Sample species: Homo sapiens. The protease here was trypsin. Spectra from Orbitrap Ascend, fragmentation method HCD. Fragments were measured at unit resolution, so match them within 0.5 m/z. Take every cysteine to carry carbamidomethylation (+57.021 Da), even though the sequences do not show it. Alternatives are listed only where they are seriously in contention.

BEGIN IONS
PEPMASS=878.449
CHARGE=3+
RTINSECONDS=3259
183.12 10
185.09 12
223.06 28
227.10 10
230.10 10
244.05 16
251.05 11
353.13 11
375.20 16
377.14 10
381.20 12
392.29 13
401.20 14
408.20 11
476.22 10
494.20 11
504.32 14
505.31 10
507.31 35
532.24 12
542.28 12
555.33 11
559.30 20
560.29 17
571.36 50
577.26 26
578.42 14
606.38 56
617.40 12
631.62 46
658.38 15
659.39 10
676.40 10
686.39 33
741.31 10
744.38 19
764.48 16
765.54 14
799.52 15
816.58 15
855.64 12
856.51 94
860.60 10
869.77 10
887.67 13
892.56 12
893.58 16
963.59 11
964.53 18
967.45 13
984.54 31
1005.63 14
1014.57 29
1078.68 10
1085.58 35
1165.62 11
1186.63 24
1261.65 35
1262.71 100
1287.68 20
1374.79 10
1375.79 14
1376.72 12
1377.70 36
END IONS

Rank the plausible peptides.
VDK(+8)GVVPLAGTDGETTTQGLDGLSER(+10) 0.99

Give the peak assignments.
  185.09 y1
  401.20 y3
  408.20 b4
  507.31 b5
  571.36 y5
  606.38 b6
  686.39 y6
  799.52 y7 or b8-17
  816.58 b8
  856.51 y8
  887.67 b9
  984.54 y9
  1005.63 y20-18^2
  1014.57 y20^2
  1085.58 y10
  1186.63 y11
  1287.68 y12